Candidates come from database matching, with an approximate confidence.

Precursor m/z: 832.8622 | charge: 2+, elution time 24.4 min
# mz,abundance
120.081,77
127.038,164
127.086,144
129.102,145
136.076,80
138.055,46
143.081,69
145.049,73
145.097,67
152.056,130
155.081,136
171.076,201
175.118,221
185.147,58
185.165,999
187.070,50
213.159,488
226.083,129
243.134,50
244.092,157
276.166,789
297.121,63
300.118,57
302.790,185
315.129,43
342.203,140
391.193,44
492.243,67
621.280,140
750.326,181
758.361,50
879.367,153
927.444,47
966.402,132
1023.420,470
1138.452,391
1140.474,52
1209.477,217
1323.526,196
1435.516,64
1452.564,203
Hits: {"VIENADGSEEETDTR": "99%"}
Mods: none | Precursor error: -4.5 ppm | Matched intensity: 74% | Bonds covered: 13 of 14 | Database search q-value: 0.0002 | Taxon: Homo sapiens | Observed mass: 1663.710 Da | Order taken from the database: V1-I2
Peak assignments:
175.118 y_1
276.166 y_2
391.193 y_3
492.243 y_4
621.280 y_5
750.326 y_6
879.367 y_7
966.402 y_8
1023.420 y_9
1138.452 y_10
1209.477 y_11
1323.526 y_12
1452.564 y_13
213.159 b_2
342.203 b_3
185.165 a_2
187.070 int(AD)
226.083 int(EN-H2O)
243.134 int(IE)
244.092 int(EN)
297.121 int(ENA-H2O)
315.129 int(ENA)

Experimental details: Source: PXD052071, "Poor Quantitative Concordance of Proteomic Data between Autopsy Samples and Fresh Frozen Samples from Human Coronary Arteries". The sample was obtained from Homo sapiens. The sample: material: left anterior descending coronary artery, distal segment. Proteolytic enzyme: trypsin. Note that the data were acquired on Q Exactive HF with HCD fragmentation.